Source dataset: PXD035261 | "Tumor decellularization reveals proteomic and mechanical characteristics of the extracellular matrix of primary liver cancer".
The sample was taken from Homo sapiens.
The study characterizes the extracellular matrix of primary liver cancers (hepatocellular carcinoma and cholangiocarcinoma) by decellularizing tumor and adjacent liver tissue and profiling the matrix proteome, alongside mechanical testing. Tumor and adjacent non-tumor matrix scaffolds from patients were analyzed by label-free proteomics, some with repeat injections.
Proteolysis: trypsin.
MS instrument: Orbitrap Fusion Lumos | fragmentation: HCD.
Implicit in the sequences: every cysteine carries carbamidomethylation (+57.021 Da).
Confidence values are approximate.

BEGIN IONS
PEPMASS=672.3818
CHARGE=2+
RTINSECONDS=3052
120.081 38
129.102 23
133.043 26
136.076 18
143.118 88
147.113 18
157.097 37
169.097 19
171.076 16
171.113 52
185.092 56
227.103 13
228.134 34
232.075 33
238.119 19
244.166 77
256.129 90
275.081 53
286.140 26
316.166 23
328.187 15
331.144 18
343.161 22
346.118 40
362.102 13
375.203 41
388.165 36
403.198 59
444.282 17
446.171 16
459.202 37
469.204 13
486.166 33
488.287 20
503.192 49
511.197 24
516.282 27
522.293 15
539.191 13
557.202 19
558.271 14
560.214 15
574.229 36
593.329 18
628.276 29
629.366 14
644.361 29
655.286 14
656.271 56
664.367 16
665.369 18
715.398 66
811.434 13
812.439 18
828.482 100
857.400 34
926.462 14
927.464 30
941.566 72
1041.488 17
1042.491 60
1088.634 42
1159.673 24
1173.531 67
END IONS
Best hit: SPAFILAAESLPK
Confidence: confident, 99%
PTMs: none
Molecular formula: C63H102N14O18
Monoisotopic mass: 1342.7497 Da
Precursor error: -0.5 ppm
Explained intensity: 44%
Protein's organism: Homo sapiens
Measured neutral mass: 1342.749 Da
Specificity: one end was not made by the enzyme
Assignments: 147.11 is y1, 244.17 is y2, 444.28 is y4, 644.36 is y6, 715.40 is y7, 828.48 is y8, 941.57 is y9, 1088.63 is y10, 1159.67 is y11, 185.09 is b2, 256.13 is b3, 403.20 is b4, 516.28 is b5, 629.37 is b6, 129.10 is y1-H2O, 238.12 is b3-H2O, 157.10 is a2, 228.13 is a3, 375.20 is a4, 488.29 is a5, 316.17 is int PAF, 120.08 is F immonium